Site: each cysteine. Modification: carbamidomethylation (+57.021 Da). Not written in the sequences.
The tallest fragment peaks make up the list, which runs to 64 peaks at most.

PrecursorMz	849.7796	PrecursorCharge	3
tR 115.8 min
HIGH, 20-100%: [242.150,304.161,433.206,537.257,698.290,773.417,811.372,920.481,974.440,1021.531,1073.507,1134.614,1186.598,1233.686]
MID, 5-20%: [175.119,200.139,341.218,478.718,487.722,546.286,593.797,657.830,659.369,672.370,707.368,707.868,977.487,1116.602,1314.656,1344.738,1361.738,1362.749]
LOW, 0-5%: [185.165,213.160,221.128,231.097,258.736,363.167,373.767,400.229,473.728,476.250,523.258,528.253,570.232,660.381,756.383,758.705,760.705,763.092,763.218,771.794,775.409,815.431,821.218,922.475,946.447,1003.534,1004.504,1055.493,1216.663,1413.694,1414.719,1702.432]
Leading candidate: TEMAHQLYVLQVLTFNLLEER
Estimated confidence: very strong, 99%
Close rivals: n/a
Bonds covered: 17 of 20
Species: Homo sapiens
Neutral mass: 2546.317 Da
Marked peaks: 175.119 -> y1 +R, 304.161 -> y2 +E, 433.206 -> y3 +E, 546.286 -> y4 +L, 659.369 -> y5 +L, 773.417 -> y6 +N, 920.481 -> y7 +F, 1021.531 -> y8 +T, 1134.614 -> y9 +L, 1233.686 -> y10 +V, 1361.738 -> y11 +Q, 231.097 -> b2 +TE, 570.232 -> b5 +MAH, 698.290 -> b6 +Q, 811.372 -> b7 +L, 974.440 -> b8 +Y, 487.722 -> b8²⁺, 1073.507 -> b9 +V, 537.257 -> b9²⁺, 1186.598 -> b10 +L, 593.797 -> b10²⁺, 1314.656 -> b11 +Q, 657.830 -> b11²⁺, 707.368 -> b12²⁺ +V, 756.383 -> y6-NH3, 1003.534 -> y8-H2O, 1004.504 -> y8-NH3, 1116.602 -> y9-H2O, 1216.663 -> y10-NH3, 672.370 -> y11-H2O²⁺, 478.718 -> b8-H2O²⁺, 1055.493 -> b9-H2O, 528.253 -> b9-H2O²⁺, 946.447 -> a8, 185.165 -> int VL-CO, 213.160 -> int VL, 242.150 -> int QL, 341.218 -> int VLQ, 363.167 -> int TFN, 476.250 -> int LTFN, 707.868 -> b12²⁺+i, 1362.749 -> y11+i

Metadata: The sample originates from Homo sapiens. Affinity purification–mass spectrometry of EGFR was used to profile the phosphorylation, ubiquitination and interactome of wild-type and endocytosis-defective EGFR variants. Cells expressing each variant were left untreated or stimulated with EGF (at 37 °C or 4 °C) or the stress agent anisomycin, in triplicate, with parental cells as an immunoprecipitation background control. Experimental condition: material: cells; genotype: EGFR T1041A; treatment: EGF; extract: EGFR immunoprecipitate; method: AP-MS, Q Exactive. Digest: trypsin. Peptides were fragmented with HCD.